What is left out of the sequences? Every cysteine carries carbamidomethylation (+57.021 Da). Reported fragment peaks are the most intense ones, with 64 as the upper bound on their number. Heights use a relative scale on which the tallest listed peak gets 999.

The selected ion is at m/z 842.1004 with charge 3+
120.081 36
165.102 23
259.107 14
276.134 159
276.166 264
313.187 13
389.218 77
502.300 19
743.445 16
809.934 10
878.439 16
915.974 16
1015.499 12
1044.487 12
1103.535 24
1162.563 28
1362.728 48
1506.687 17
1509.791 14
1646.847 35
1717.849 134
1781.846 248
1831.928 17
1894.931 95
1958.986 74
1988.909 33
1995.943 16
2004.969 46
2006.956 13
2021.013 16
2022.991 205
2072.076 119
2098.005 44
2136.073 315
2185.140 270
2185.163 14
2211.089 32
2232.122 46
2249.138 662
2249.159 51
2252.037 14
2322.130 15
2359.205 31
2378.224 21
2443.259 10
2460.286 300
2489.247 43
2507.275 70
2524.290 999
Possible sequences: {"FQIIQLPNRHDFHM(+15.99)NILDTR": 0.99}
Modifications: oxidation on M14 | Chemical formula: C112H174N34O31S | Calculated monoisotopic mass: 2523.2805 Da | Mass error: -0.4 ppm | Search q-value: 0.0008 | Protein's organism: Mus musculus
Peak assignments: {"prec": 2524.290, "b18": 2249.138, "y17": 2136.073, "b18-CH4SO": 2185.140, "y2": 276.166, "y14": 1781.846, "y16": 2022.991, "b2": 276.134, "y14-CH4SO": 1717.849, "y17-CH4SO": 2072.076, "y15": 1894.931, "b3": 389.218, "y16-CH4SO": 1958.986, "y18": 2249.159, "b11": 1362.728, "y16-H2O": 2004.969, "F immonium": 120.081, "b13": 1646.847, "y19-H2O": 2359.205, "y9": 1162.563, "b4": 502.300, "b16": 2021.013, "y7": 878.439, "b6": 743.445, "y18-CH4SO": 2185.163, "b2-NH3": 259.107, "b12": 1509.791, "y8": 1015.499}

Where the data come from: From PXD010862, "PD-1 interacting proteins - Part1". organism=Mus musculus. The sample: material: CD4+ effector T cells; extract: Strep-Tactin affinity purification of PD-1 complexes. The sample was digested using trypsin. The mass spectrometer used for acquisition was Orbitrap Fusion Lumos. The peak lists were processed by MaxQuant, which moves fragments of known charge to their 1+ m/z.